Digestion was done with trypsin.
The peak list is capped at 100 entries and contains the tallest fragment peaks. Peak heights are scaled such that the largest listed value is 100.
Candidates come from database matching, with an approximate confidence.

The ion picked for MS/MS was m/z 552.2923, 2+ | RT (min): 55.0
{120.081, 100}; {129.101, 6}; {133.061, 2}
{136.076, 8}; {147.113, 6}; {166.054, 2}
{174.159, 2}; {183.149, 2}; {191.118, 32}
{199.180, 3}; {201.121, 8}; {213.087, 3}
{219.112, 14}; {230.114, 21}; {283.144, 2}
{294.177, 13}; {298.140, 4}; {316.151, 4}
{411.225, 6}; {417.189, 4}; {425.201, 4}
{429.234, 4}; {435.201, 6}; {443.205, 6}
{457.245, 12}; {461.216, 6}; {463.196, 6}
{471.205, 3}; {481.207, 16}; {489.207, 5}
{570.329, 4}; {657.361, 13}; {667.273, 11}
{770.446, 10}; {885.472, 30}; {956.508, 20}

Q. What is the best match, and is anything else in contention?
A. {"FADLSLYFK": 0.99}

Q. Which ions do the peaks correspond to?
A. imm F = 120.08, y1-H2O = 129.10, imm Y = 136.08, y1 = 147.11, a2 = 191.12, LS internal = 201.12, b2 = 219.11, DLS-H2O internal = 298.14, DLS internal = 316.15, DLSL internal = 429.23, y3 = 457.25, y4 = 570.33, y5 = 657.36, y6 = 770.45, y7 = 885.47, y8 = 956.51

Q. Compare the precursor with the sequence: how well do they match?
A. That is an error of +0.1 ppm, since the calculated m/z is 552.2922.

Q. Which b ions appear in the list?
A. b2.